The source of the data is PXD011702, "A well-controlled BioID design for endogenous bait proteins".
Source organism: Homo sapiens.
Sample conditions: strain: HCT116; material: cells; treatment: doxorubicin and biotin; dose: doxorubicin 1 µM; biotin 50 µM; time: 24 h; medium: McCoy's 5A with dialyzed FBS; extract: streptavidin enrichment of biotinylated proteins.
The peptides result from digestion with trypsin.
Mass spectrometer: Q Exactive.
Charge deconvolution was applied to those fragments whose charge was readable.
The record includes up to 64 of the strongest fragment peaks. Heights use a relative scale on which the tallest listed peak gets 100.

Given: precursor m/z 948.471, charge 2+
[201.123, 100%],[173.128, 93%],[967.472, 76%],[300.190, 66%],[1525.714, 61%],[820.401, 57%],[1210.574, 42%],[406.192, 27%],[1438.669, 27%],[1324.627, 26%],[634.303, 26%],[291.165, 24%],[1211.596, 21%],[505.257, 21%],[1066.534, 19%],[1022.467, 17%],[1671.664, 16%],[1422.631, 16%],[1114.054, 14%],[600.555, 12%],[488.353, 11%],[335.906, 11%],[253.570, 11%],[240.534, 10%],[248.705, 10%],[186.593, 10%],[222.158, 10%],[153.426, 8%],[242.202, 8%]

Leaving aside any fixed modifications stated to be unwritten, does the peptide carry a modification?
None.

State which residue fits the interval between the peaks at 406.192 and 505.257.
gap=99.065; residue=valine (V); residue mass=99.068

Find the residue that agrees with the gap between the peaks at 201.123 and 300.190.
The match is valine (V): gap 99.067, residue mass 99.068.

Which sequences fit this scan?
TVVASNNGSVFSVEVDGSK 99%

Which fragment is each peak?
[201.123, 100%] b2,[173.128, 93%] a2,[967.472, 76%] y9,[300.190, 66%] b3,[1525.714, 61%] y15,[820.401, 57%] y8,[1210.574, 42%] y12,[406.192, 27%] y4,[1438.669, 27%] y14,[1324.627, 26%] y13,[634.303, 26%] y6,[291.165, 24%] y3,[1211.596, 21%] ?,[505.257, 21%] y5,[1066.534, 19%] y10,[1022.467, 17%] ?,[1671.664, 16%] ?,[1422.631, 16%] ?,[1114.054, 14%] ?,[600.555, 12%] ?,[488.353, 11%] ?,[335.906, 11%] ?,[253.570, 11%] ?,[240.534, 10%] ?,[248.705, 10%] ?,[186.593, 10%] ?,[222.158, 10%] ?,[153.426, 8%] ?,[242.202, 8%] ?

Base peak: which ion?
Peak m/z 201.123 -> b2: the first 2 residues (TV), charge 1+.

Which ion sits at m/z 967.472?
The ion y9 accounts for m/z 967.472: the last 9 residues (FSVEVDGSK), charge 1+.